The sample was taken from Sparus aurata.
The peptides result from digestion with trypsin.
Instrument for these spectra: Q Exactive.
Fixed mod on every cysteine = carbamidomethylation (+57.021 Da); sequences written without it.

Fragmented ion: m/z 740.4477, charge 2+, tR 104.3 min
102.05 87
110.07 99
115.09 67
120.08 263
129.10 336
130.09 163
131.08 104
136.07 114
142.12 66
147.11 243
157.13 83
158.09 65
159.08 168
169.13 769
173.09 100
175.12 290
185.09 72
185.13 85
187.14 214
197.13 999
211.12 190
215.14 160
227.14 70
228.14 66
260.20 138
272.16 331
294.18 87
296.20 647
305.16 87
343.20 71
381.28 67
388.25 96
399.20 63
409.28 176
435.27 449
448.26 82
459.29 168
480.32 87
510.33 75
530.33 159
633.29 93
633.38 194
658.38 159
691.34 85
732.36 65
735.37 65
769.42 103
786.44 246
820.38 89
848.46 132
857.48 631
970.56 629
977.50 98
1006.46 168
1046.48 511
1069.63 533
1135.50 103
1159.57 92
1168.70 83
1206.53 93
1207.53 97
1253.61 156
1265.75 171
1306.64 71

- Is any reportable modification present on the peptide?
  No modifications to list.

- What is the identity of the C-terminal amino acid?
  K = lysine.

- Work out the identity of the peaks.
  m/z 197.13: b2-H2O
m/z 296.20: int(PVV)
m/z 857.48: y8
m/z 970.56: y9
m/z 1069.63: y10
m/z 129.10: y1-H2O
m/z 786.44: y7
m/z 147.11: y1
m/z 187.14: a2
m/z 633.38: y12++
m/z 409.28: int(PVVL)
m/z 1265.75: y12
m/z 459.29: y4
m/z 130.09: y1-NH3
m/z 215.14: b2
m/z 658.38: y6
m/z 530.33: y5
m/z 260.20: y2
m/z 769.42: y7-NH3
m/z 388.25: y3
m/z 480.32: int(PVVLA)
m/z 294.18: b3-H2O
m/z 185.13: int(LA)
m/z 1168.70: y11
m/z 157.13: int(LA-CO)
m/z 510.33: b5
m/z 399.20: int(AQQA)

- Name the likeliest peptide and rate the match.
  LTPVVLAQQAAQLK, 99%
Likely co-fragmented peptide: ARFEELNADLFR (2+), giving y1 175.12, b2 228.14, y3 435.27, b5 633.29, y6 735.37, y7 848.46, y8 977.50, b9 1046.48, b10 1159.57, y10 1253.61, b11 1306.64